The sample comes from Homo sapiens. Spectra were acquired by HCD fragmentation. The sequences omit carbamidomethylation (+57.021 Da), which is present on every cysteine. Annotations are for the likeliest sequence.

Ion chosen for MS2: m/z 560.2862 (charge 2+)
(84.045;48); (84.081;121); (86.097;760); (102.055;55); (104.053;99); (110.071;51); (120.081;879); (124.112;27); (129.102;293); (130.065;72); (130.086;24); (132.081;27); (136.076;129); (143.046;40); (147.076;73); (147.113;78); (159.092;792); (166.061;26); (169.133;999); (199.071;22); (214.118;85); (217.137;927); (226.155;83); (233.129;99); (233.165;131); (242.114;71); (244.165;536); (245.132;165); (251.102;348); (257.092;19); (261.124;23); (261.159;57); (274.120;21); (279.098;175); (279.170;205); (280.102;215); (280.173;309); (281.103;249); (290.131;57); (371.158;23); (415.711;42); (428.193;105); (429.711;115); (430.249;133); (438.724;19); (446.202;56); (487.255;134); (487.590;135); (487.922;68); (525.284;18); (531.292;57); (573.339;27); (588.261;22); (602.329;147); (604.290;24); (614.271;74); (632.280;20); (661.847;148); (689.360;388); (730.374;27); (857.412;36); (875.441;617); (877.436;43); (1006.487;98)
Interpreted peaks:
- immonium K-NH3, 84.081
- immonium L/I, 86.097
- immonium M, 104.053
- y1-H2O, 129.102
- y1-NH3, 130.086
- y1, 147.113
- immonium W, 159.092
- a2, 217.137
- y2-H2O, 226.155
- y2, 244.165
- b2, 245.132
- internal WS, 274.120
- y7-NH3++, 429.711
- y3, 430.249
- internal WSAT, 446.202
- y4, 531.292
- y5, 602.329
- y6, 689.360
- y7, 875.441
- y8, 1006.487
Best candidate: LMWSATWPK
Certainty: 99%
Mods: none | Error: -0.4 ppm | Intensity explained: 50% | Backbone bonds with an ion: 8 of 8